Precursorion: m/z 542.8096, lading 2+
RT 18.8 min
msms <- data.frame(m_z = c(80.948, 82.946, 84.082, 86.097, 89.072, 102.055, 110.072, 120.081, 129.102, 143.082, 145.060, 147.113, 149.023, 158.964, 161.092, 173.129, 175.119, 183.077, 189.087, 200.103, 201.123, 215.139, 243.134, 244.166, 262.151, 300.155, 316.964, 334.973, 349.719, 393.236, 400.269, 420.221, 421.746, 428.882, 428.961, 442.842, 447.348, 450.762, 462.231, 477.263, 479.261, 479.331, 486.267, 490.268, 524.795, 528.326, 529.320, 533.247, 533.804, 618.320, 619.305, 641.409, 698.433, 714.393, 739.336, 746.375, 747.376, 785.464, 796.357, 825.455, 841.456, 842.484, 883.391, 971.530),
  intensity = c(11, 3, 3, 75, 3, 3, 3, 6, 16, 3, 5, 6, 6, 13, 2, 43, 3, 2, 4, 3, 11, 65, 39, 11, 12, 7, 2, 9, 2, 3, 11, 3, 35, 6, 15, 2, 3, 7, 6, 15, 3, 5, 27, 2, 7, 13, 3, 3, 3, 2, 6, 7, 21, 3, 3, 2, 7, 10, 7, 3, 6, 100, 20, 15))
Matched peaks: 147.11 -> y1 | 244.17 -> y2 | 400.27 -> y3 | 528.33 -> y4 | 641.41 -> y5 | 698.43 -> y6 | 349.72 -> y6++ | 785.46 -> y7 | 393.24 -> y7++ | 842.48 -> y8 | 421.75 -> y8++ | 971.53 -> y9 | 486.27 -> y9++ | 243.13 -> b2 | 300.16 -> b3 | 841.46 -> b8 | 129.10 -> y1-H2O | 825.46 -> y8-NH3 | 477.26 -> y9-H2O++ | 215.14 -> a2 | 533.80 -> parent-H2O++ | 145.06 -> internal GS | 84.08 -> immonium K-NH3 | 86.10 -> immonium L/I | 102.06 -> immonium E
Likeliest peptide: LEGSGLQRPK [very strong, 99%]
Modifications: none
Molecular formula: C46H81N15O15
Precursor error: +0.9 ppm
Intensity explained: 66%
Cleavages seen: 9 of 9
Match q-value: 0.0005
Species: Homo sapiens
Order not fixed by the main ion series: none

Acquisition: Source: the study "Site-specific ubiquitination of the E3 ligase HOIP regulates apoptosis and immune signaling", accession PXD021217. Source species: Homo sapiens. Conditions of this sample: strain: HEK293T; material: cells; extract: GST-linear TUBE pulldown, in-gel tryptic digest. Enzyme: trypsin. Peptides were fragmented with HCD and the spectra were recorded on Q Exactive.